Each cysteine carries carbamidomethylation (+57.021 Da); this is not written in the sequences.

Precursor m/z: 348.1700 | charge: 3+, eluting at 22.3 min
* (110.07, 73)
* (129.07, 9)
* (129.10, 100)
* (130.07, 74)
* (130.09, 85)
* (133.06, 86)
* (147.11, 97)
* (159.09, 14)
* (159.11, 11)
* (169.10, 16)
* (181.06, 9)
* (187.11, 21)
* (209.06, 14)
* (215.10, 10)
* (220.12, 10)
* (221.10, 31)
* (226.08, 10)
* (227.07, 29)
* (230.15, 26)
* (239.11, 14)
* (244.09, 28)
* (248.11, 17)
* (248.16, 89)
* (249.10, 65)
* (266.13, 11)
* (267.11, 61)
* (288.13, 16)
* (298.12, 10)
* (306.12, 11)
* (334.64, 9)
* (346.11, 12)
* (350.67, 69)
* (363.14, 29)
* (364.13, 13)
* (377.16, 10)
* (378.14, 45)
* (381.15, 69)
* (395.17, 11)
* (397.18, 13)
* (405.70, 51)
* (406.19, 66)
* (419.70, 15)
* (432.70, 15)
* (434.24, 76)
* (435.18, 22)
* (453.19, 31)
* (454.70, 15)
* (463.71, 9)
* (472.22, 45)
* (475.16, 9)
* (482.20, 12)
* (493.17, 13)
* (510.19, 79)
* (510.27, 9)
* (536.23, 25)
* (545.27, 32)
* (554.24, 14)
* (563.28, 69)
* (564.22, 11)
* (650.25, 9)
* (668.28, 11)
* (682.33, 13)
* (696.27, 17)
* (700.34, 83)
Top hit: VDQHEWTK
Estimated probability: 99%
Next best: none found
Mods: none
Chemical formula: C46H67N13O15
Intensity explained: 70%
From protein: Titin (TTN, Q8WZ42)
Residues: 31001-31008
Organism: Homo sapiens
Neutral mass: 1041.488 Da
Order not shown by the fragments: none
Assigned peaks: 110.07: immonium H, 129.10: y1-H2O, 130.09: y1-NH3, 147.11: y1, 159.09: immonium W, 187.11: a2, 215.10: b2, 230.15: y2-H2O, 239.11: int HE-CO, 244.09: int DQ, 248.16: y2, 249.10: int HE-H2O, 266.13: int QH, 267.11: int HE, 288.13: int WT, 350.67: y5++, 377.16: int QHE-H2O, 381.15: int DQH, 395.17: int QHE, 405.70: y6-H2O++, 406.19: y6-NH3++, 434.24: y3, 435.18: int HEW-H2O, 453.19: int HEW, 463.71: y7-NH3++, 472.22: y7++, 510.19: int DQHE, 545.27: y4-H2O, 554.24: int HEWT, 563.28: y4, 682.33: y5-H2O, 700.34: y5

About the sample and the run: Sample origin: Homo sapiens. Experimental condition: clinical group: histologically normal; time: adult; material: heart; extract: SDS-PAGE gel protein fractionation; method: gel fractionation, LTQ Orbitrap Elite; fraction: 02. Peptides were generated by digestion with trypsin. Precursor fragmentation: HCD.